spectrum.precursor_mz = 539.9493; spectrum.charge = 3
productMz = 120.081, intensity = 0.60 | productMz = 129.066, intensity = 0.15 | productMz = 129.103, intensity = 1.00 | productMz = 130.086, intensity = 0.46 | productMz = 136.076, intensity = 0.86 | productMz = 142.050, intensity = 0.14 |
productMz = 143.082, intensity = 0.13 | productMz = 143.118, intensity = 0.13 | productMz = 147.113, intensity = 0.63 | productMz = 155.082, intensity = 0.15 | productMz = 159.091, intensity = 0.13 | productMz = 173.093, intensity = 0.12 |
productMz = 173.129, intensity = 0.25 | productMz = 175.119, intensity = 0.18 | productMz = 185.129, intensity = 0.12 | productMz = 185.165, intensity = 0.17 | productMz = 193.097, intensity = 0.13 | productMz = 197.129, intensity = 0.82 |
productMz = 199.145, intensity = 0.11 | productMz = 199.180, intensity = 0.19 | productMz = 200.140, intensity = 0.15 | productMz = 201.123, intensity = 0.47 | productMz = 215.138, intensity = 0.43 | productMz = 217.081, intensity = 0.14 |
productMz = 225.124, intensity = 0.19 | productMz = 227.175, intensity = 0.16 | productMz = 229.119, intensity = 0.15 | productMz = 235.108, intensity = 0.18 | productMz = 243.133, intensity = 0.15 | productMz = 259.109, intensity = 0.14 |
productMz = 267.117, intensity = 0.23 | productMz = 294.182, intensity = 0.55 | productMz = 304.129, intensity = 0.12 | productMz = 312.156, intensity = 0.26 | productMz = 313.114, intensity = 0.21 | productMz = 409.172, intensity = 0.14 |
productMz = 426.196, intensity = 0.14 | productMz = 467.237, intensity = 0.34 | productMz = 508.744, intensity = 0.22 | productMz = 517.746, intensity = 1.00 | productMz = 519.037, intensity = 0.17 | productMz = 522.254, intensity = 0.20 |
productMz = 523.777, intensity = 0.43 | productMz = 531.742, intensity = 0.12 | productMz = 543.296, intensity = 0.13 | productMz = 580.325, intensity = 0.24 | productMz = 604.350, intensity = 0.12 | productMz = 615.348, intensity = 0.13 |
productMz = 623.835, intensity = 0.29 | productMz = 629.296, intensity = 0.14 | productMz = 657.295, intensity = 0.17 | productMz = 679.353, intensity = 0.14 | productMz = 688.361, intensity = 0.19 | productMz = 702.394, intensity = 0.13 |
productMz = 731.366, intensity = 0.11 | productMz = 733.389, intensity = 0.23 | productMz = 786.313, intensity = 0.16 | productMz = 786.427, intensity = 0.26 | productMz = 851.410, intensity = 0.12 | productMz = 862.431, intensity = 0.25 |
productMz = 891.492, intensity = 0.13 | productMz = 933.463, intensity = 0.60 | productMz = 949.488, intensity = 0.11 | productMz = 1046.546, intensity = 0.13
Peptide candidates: {"EIESLIAEETNNKK": "99%"}
Molecular formula: C68H116N18O27; Precursor mass error: +0.2 ppm; Explained intensity: 35%; Bond coverage: 9 of 13
Interpreted peaks: [(129.103, "y1-18"), (130.086, "y1-17"), (147.113, "y1"), (215.138, "a2"), (225.124, "b2-18"), (243.133, "b2"), (467.237, "y8^2"), (523.777, "y9^2"), (580.325, "y10^2"), (604.350, "y5"), (623.835, "y11^2"), (679.353, "y12-18^2"), (688.361, "y12^2"), (733.389, "y6"), (862.431, "y7"), (933.463, "y8"), (1046.546, "y9")]

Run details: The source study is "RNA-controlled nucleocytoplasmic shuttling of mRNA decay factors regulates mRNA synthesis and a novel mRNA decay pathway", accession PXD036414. The sample was obtained from Saccharomyces cerevisiae. Conditions of this sample: treatment: anti-FLAG pull-down (bait Xrn1-FLAG); extract: SDS-PAGE in-gel tryptic digest. Digestion of the proteins employed trypsin. MS2 spectra: HCD, acquired on Q Exactive.